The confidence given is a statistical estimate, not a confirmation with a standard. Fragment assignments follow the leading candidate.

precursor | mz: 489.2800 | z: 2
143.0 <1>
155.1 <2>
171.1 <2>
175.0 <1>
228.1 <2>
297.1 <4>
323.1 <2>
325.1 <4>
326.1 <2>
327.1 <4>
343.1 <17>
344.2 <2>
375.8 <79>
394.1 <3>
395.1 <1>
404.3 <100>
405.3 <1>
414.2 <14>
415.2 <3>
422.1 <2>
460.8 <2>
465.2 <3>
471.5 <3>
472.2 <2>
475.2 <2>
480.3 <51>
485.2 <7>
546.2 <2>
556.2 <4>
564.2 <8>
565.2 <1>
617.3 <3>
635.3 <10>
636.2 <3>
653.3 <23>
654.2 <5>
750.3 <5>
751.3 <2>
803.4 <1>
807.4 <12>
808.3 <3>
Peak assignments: 175.0 y1 +R; 343.1 y3 +PA; 414.2 y4 +A; 485.2 y5 +A; 556.2 y6 +A; 653.3 y7 +P; 327.1 y7²⁺; 750.3 y8 +P; 375.8 y8²⁺; 807.4 y9 +G; 404.3 y9²⁺; 171.1 b2 +GL; 325.1 b4 +GP; 422.1 b5 +P; 564.2 b7 +AA; 635.3 b8 +A; 803.4 b10 +PA; 475.2 b6-H2O; 546.2 b7-H2O; 617.3 b8-H2O; 297.1 a4; 394.1 a5; 465.2 a6; 480.3 precursor-H2O²⁺; 415.2 y4 isotope; 565.2 b7 isotope; 654.2 y7 isotope; 751.3 y8 isotope; 808.3 y9 isotope
Proposed peptide: GLGPPAAAPAR
Match confidence: 99%
PTMs: none
Precursor error: +0.0 ppm
Bond coverage: 8 of 10
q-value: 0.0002
Precursor neutral mass: 976.545 Da

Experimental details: Sample details: run type: standard; material: synthetic tryptic peptide pool. Spectra from Orbitrap Fusion ETD, fragmentation method CID. Fragment tolerance: 0.5 m/z. The sample consists of synthetic peptides.